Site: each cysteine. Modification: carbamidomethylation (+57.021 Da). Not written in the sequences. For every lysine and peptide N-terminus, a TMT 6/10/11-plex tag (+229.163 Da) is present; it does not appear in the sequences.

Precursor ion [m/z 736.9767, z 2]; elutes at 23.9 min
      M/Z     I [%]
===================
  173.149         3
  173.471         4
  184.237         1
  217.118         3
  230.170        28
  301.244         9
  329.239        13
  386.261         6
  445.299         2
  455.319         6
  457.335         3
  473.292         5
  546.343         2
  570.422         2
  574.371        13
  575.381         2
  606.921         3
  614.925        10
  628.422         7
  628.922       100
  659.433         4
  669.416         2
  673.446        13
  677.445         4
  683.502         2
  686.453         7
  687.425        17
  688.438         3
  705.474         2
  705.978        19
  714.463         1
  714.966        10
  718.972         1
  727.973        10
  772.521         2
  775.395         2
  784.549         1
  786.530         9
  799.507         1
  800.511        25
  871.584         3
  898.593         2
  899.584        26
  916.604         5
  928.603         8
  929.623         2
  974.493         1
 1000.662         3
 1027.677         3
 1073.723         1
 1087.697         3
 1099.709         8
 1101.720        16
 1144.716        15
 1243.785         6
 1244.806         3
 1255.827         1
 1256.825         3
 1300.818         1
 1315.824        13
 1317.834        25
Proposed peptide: VGSTLIVKPT, high
Intensity explained: 62%
Interpreted peaks: 217.118 -> y2 | 230.170 -> tag ion | 301.244 -> a1 | 329.239 -> b1 | 386.261 -> b2 | 445.299 -> a3 | 455.319 -> internal KP | 457.335 -> internal VK | 473.292 -> b3 | 570.422 -> internal IVK | 628.922 -> b8++ | 659.433 -> a5 | 669.416 -> b5-H2O | 673.446 -> y4 | 677.445 -> b9++ | 683.502 -> internal LIVK | 687.425 -> b5 | 727.973 -> precursor-H2O++ | 786.530 -> y5 | 800.511 -> b6 | 871.584 -> a7 | 899.584 -> b7 | 1000.662 -> y7 | 1087.697 -> y8 | 1144.716 -> y9

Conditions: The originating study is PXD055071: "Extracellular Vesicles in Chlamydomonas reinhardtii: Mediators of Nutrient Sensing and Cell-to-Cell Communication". The biological material was derived from Chlamydomonas reinhardtii. Sample details: material: extracellular vesicles from culture medium. For digestion, trypsin was used. MS/MS on Orbitrap Fusion, fragmentation by HCD.